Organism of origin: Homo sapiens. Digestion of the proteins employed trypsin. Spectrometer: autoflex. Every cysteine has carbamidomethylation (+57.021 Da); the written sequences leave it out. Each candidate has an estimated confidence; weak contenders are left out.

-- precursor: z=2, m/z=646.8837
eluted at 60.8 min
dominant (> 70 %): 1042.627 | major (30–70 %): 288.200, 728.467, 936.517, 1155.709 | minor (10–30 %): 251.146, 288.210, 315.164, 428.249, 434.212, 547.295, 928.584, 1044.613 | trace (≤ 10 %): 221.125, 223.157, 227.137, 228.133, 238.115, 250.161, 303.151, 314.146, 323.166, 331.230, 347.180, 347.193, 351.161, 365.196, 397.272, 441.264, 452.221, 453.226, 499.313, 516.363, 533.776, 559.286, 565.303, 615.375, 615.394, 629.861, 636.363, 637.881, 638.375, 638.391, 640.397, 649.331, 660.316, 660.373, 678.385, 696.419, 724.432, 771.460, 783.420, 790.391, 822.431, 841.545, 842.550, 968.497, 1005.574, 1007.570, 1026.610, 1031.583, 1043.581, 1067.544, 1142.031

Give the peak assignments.
a2 (223.157); internal LN (228.133); b2 (251.146); y2 (288.200); internal LNS (315.164); b3-H2O (347.180); b3 (365.196); internal LNSI (428.249); b4-H2O (434.212); b4 (452.221); b5-H2O (547.295); b5 (565.303); y5 (615.375); prec-H2O++ (637.881); prec-NH3++ (638.375); b6-H2O (660.373); b6 (678.385); y6 (728.467); y7 (841.545); y8 (928.584); b9 (1005.574); y9 (1042.627); y10 (1155.709)

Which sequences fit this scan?
HLNSILVLDLR
Conf.: almost certain

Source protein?
Leucine-rich repeat-containing protein 40 (LRRC40, Q9H9A6), residues 287 to 297.

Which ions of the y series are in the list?
y2, y5, y6, y7, y8, y9 and y10.

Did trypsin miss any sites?
No missed cleavages.

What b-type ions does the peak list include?
b2, b3, b4, b5, b6 and b9.